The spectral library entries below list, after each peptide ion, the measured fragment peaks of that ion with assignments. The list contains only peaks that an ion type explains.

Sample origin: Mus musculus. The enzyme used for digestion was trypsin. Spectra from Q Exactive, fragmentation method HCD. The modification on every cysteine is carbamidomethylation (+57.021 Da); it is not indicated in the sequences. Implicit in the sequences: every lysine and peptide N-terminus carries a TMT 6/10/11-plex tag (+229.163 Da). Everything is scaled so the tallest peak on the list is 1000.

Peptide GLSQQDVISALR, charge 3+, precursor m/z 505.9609
858.45;297[b6] 841.43;114[b6-NH3] 773.45;203[y7] 658.42;210[y6] 615.37;333[b4]
587.37;117[a4] 559.36;693[y5] 487.31;581[b3] 469.30;315[b3-H2O] 459.31;110[a3]
446.27;673[y4] 429.24;67[y4-NH3] 400.28;667[b2] 372.28;238[a2] 359.24;92[y3]
342.21;64[y3-NH3] 288.20;87[y2] 287.19;255[b1] 272.16;84[internal ISA] 271.18;194[y2-NH3]
254.15;119[internal ISA-H2O] 244.09;136[internal QD] 230.17;1000[tag ion] 216.10;74[internal SQ] 198.09;110[internal SQ-H2O]
175.12;665[y1] 158.09;189[y1-NH3] 112.09;80[R-NH3 immonium] 101.07;393[Q immonium]
Est. probability: 0.99

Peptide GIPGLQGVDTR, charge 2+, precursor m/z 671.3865
1066.61;125[b9] 1055.58;16[y10] 951.58;21[b8] 942.50;290[y9] 925.47;23[y9-NH3]
924.49;11[y9-H2O] 852.51;57[b7] 845.45;29[y8] 795.49;48[b6] 675.34;15[y6]
667.43;73[b5] 639.44;51[a5] 554.35;93[b4] 552.31;23[internal PGLQGV] 547.28;23[y5]
453.24;17[internal PGLQG] 400.27;351[b2] 400.18;14[internal QGVD] 396.22;50[internal PGLQ] 391.19;15[y3]
374.17;28[y3-NH3] 372.28;357[a2] 287.19;369[b1] 276.17;1000[y2] 268.16;27[internal IPG]
259.20;48[a1] 259.14;71[y2-NH3] 258.16;18[y2-H2O] 230.17;161[tag ion] 217.08;20[internal DT]
189.09;12[internal DT-CO] 186.09;11[internal QG] 175.12;142[y1] 158.09;56[y1-NH3] 157.11;12[y1-H2O]
155.08;28[internal PG] 112.09;22[R-NH3 immonium] 101.07;23[Q immonium]
Est. probability: 0.99

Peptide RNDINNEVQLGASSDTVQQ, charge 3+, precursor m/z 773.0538
1312.68;152[b9] 1184.63;148[b8] 1085.55;240[b7] 963.48;177[b16-H2O++] 921.96;372[b15++]
913.45;112[b15-NH3++] 820.93;146[b13++] 777.41;256[b12++] 741.89;576[b11++] 713.39;228[b10++]
656.84;972[b9++] 615.34;243[b3] 592.81;338[b8++] 543.28;555[b7++] 478.76;105[b6++]
457.20;96[internal NDIN] 275.13;186[y2] 258.11;735[y2-NH3] 257.12;1000[y2-H2O] 230.17;438[tag ion]
228.13;127[internal IN] 147.08;667[y1] 101.07;357[Q immonium]
Est. probability: 0.99

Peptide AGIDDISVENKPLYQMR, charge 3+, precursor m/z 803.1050
1593.87;59[y11] 1278.71;63[y8] 1129.59;64[b9] 911.49;70[y13++] 901.48;105[b7]
883.47;52[b7-H2O] 853.97;142[y12++] 814.45;83[b6] 807.42;294[y6] 800.95;101[b11++]
797.43;78[y11++] 704.38;51[y9++] 701.36;444[b5] 639.86;92[y8++] 586.34;204[b4]
471.31;58[b3] 443.32;55[a3] 434.22;55[y3] 358.23;103[b2] 301.21;155[b1]
273.21;94[a1] 230.17;1000[tag ion] 175.12;361[y1] 158.09;67[y1-NH3] 136.08;110[Y immonium]
112.09;51[R-NH3 immonium] 102.06;60[E immonium] 101.07;61[Q immonium]
Est. probability: 0.99

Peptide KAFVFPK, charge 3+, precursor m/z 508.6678
1051.67;81[b5] 1023.68;57[a5] 937.57;62[y6] 904.60;134[b4] 876.60;75[a4]
866.54;63[y5] 805.53;179[b3] 777.54;58[a3] 719.47;86[y4] 658.46;65[b2]
620.40;273[y3] 587.43;81[b1] 526.34;176[b5++] 473.33;1000[y2] 452.80;391[b4++]
403.27;781[b3++] 376.28;484[y1] 329.74;296[b2++] 294.22;167[b1++] 237.17;100[y2++]
230.17;721[tag ion] 120.08;267[F immonium]
Est. probability: 0.99